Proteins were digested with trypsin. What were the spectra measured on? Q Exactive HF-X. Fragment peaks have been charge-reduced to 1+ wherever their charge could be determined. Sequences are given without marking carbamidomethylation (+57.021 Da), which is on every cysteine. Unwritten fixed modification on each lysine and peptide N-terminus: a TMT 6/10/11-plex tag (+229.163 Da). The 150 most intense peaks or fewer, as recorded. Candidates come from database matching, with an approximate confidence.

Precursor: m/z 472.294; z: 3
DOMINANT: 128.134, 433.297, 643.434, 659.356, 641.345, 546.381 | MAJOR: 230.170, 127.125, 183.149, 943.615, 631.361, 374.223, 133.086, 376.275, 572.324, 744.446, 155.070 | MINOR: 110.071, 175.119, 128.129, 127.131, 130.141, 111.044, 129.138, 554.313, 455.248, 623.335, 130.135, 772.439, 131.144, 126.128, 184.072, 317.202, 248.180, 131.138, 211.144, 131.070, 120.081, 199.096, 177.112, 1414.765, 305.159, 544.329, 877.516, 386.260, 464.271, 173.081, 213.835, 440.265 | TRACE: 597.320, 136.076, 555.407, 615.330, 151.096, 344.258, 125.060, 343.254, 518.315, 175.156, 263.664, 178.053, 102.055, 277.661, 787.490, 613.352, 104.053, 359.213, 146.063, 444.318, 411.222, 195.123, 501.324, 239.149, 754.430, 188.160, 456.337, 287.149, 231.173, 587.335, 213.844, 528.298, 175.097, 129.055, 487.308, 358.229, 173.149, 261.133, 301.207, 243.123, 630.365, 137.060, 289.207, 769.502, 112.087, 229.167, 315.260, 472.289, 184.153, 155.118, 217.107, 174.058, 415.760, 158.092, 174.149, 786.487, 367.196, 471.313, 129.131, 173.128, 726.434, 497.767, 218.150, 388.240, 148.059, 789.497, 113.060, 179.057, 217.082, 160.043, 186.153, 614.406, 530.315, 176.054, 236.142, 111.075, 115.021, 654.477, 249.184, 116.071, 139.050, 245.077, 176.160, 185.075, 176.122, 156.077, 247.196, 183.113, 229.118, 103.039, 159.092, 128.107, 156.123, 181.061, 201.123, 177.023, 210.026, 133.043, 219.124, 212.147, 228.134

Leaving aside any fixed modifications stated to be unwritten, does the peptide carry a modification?
No, none.

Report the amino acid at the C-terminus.
It is lysine (K).

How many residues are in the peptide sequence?
Its length is 10 residues.

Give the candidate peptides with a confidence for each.
SGPTSLPLGK - 99%

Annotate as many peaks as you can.
- tag reporter, 126.13
- tag reporter, 127.13
- tag reporter, 127.13
- tag reporter, 128.13
- tag reporter, 128.13
- tag reporter, 129.13
- tag reporter, 129.14
- tag reporter, 130.14
- tag reporter, 130.14
- tag reporter, 131.14
- tag reporter, 131.14
- int. SL-CO, 173.13
- int. SL-H2O, 183.11
- int. LP-CO, 183.15
- int. LP-CO 13C, 184.15
- int. SL, 201.12
- int. LP, 211.14
- int. LP 13C, 212.15
- intact tag, 230.17
- intact tag 13C, 231.17
- a1, 289.21
- b1, 317.20
- b2, 374.22
- y1, 376.28
- y2, 433.30
- a4, 544.33
- y3, 546.38
- b4-H2O, 554.31
- b4, 572.32
- a5, 631.36
- b5-H2O, 641.35
- y4, 643.43
- b5, 659.36
- a6, 744.45
- b6-H2O, 754.43
- b6, 772.44

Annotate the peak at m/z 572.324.
That peak, m/z 572.324, is b4: the first 4 residues (SGPT), charge 1+.

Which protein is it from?
Breast carcinoma-amplified sequence 1 (BCAS1, O75363), residues 366 to 375.

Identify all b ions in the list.
b1, b2, b4, b5 and b6.

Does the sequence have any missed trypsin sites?
No, none.